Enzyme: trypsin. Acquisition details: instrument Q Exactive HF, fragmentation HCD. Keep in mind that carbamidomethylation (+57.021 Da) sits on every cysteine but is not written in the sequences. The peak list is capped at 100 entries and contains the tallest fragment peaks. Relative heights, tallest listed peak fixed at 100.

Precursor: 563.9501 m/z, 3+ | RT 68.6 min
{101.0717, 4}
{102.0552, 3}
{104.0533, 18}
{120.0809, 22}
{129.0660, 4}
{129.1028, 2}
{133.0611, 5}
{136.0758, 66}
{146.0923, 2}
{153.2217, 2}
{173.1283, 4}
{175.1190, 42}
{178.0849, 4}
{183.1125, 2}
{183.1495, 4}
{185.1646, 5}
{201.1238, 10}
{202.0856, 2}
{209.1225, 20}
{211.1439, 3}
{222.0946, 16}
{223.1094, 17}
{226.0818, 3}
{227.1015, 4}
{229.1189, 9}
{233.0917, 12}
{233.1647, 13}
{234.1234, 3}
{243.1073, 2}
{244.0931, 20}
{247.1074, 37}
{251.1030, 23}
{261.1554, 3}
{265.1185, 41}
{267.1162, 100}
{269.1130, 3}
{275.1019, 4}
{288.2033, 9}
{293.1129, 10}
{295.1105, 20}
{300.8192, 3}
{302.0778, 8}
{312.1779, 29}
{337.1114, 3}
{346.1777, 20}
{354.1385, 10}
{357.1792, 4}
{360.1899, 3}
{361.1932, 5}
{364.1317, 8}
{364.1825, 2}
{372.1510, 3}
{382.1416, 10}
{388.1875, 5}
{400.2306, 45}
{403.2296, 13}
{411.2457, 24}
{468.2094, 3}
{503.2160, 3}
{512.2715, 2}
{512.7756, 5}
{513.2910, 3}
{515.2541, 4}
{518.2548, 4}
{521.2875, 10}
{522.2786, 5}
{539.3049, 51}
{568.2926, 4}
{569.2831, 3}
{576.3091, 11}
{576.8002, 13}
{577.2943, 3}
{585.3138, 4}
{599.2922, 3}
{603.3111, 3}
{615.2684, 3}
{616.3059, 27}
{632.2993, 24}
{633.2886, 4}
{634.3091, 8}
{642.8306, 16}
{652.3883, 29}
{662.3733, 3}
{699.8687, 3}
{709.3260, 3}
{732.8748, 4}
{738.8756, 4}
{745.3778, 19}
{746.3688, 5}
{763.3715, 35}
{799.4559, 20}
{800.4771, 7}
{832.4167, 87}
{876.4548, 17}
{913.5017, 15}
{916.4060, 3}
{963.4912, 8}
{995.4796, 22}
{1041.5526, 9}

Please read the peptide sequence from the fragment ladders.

Since the precursor at m/z 563.9501 has charge 3+, its neutral mass is 1688.828 Da.

Reading from the C-terminal end, the y series starts at water plus a proton (19.018):
y1 175.1190: +156.1012 = R
y2 312.1779: +137.0589 = H
y3 411.2457: +99.0678 = V
y4 539.3049: +128.0592 = Q
y5 652.3883: +113.0834 = L/I
y6 799.4559: +147.0676 = F
y7 913.5017: +114.0458 = N
y8 1041.5526: +128.0509 = Q
Step from the last y ion to MH+: 648.28 = an open gap

The steps fix {648.28}QNFLQVHR, where a mass stands for residues that they leave open. I and L are not distinguished.

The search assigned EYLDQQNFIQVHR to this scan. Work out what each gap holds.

648.28: EYLDQ, 648.276 by calculation
Calculated mass 1688.827 Da; observed 1688.828 Da.

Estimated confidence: 0.99
Fragment matches: 136.0758 = Y immonium, 539.3049 = y4, 400.2306 = y6++, 175.1190 = y1, 265.1185 = a2, 652.3883 = y5, 312.1779 = y2, 411.2457 = y3, 120.0809 = F immonium, 799.4559 = y6, 642.8306 = y10++, 913.5017 = y7, 576.8002 = y9-NH3++, 293.1129 = b2, 521.2875 = y8++, 1041.5526 = y8, 634.3091 = y10-NH3++, 522.2786 = y4-NH3, 388.1875 = b3-H2O, 512.7756 = y8-NH3++, 275.1019 = b2-H2O, 101.0717 = Q immonium, 585.3138 = y9++, 357.1792 = int LDQ, 372.1510 = int DQQ, 102.0552 = a1, 503.2160 = b4-H2O